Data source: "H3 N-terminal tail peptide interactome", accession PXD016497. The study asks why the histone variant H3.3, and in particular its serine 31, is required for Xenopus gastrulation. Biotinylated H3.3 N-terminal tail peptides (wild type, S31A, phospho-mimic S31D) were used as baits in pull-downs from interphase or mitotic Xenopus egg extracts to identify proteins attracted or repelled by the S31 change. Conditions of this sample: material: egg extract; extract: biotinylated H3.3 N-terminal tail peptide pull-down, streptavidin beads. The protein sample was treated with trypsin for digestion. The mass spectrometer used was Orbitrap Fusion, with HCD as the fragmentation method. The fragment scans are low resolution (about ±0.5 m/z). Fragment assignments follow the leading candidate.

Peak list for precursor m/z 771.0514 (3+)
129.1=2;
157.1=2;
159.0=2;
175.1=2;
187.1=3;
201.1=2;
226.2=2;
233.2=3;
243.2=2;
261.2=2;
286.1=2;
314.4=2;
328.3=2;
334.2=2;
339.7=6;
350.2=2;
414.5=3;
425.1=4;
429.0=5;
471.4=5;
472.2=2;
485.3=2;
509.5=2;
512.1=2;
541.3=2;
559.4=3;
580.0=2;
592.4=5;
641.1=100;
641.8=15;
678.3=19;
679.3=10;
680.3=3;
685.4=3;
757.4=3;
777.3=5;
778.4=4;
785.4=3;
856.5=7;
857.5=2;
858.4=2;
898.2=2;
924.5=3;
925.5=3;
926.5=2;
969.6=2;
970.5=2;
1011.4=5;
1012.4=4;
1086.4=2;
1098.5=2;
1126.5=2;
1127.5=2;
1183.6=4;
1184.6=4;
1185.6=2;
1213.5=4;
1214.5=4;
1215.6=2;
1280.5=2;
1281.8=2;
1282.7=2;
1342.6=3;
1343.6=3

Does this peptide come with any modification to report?
Negative.

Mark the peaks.
y1 = 175.1; y5 = 678.3; y5 2+ = 339.7; y6 = 777.3; y7 = 924.5; y8 = 1011.4; y9 = 1126.5; y10 = 1213.5; y11 = 1342.6; b6 = 785.4; b7 = 856.5; b8 2+ = 485.3; b9 = 1098.5; b11-H2O 2+ = 641.8; a1 = 129.1; a6 = 757.4; y5 iso1 = 679.3; b7 iso1 = 857.5; y10 iso1 = 1214.5; y11 iso1 = 1343.6

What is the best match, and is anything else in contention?
REKEIEAIESDSFVPQMFR
Est. probability: 0.99

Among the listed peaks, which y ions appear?
y1, y5, y6, y7, y8, y9, y10 and y11.